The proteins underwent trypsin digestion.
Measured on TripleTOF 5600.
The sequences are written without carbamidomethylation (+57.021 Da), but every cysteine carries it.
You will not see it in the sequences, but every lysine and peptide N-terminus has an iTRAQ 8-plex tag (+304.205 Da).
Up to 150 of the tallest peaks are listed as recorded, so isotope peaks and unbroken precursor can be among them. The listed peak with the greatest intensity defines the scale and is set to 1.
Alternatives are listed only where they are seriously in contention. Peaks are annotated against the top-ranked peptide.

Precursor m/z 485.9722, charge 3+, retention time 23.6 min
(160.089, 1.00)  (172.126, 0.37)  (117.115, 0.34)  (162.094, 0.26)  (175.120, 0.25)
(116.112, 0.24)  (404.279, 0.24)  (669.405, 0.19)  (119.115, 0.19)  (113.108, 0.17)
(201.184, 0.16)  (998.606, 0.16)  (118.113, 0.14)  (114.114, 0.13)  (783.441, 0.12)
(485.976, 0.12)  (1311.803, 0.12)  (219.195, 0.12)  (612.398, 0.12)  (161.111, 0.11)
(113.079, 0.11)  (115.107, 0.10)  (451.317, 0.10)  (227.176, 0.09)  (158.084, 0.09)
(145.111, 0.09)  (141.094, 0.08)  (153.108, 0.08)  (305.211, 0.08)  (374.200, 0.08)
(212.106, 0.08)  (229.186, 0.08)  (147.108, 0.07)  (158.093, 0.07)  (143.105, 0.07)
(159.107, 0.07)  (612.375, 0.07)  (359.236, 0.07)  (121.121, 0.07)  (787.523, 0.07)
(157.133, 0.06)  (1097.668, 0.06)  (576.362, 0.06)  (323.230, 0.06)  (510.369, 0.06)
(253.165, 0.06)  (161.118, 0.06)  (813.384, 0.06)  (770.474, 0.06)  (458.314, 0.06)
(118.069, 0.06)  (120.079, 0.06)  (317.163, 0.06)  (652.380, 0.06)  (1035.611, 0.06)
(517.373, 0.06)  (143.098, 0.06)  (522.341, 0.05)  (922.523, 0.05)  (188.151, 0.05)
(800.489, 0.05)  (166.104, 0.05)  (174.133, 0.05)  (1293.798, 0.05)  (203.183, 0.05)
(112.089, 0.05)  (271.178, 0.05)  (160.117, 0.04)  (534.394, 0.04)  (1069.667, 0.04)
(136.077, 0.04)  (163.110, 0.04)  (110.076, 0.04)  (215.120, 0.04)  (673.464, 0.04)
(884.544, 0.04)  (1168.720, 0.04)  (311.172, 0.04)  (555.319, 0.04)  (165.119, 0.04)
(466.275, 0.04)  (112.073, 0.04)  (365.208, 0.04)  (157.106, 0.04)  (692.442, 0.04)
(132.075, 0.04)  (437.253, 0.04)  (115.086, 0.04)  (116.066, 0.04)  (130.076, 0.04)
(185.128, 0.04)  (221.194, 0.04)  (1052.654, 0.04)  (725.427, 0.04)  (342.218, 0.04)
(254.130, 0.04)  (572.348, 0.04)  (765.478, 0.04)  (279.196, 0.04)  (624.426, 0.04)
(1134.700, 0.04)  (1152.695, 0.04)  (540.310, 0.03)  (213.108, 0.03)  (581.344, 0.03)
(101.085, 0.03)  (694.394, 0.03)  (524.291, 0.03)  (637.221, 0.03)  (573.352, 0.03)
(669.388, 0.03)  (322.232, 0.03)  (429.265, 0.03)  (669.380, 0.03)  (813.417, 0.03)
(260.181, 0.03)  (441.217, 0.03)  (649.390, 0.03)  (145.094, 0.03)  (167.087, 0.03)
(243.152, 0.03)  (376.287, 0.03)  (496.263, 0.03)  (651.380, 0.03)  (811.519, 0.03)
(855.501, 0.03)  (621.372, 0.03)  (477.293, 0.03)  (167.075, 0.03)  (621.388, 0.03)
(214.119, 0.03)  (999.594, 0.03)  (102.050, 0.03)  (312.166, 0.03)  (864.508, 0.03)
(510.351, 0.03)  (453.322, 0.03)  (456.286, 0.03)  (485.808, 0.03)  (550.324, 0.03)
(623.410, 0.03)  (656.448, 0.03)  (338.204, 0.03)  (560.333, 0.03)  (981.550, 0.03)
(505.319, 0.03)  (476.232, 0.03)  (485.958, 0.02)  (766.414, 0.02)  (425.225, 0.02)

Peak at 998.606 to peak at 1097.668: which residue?
The spacing of 99.062 matches valine (V), whose residue mass is 99.068.

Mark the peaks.
* 175.120 = y1 +R
* 359.236 = y3 +AL
* 458.314 = y4 +V
* 572.348 = y5 +N
* 669.405 = y6 +P
* 783.441 = y7 +N
* 1052.654 = y9 +LR
* 404.279 = b1 +V
* 517.373 = b2 +L
* 673.464 = b3 +R
* 787.523 = b4 +N
* 998.606 = b6 +PN
* 1097.668 = b7 +V
* 1168.720 = b8 +A
* 158.093 = y1-NH3
* 271.178 = y2-NH3
* 342.218 = y3-NH3
* 555.319 = y5-NH3
* 652.380 = y6-NH3
* 766.414 = y7-NH3
* 922.523 = y8-NH3
* 1035.611 = y9-NH3
* 656.448 = b3-NH3
* 770.474 = b4-NH3
* 376.287 = a1
* 485.976 = precursor^3+
* 311.172 = int. PNV
* 305.211 = whole tag
* 113.108 = reporter ion
* 114.114 = reporter ion
* 115.107 = reporter ion
* 116.112 = reporter ion
* 117.115 = reporter ion
* 118.113 = reporter ion
* 119.115 = reporter ion
* 121.121 = reporter ion

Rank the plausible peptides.
VLRNPNVALR - 99%

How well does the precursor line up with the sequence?
m/z calculated: 485.9736. Resulting error: -2.8 ppm.

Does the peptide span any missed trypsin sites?
1 in total, after R3.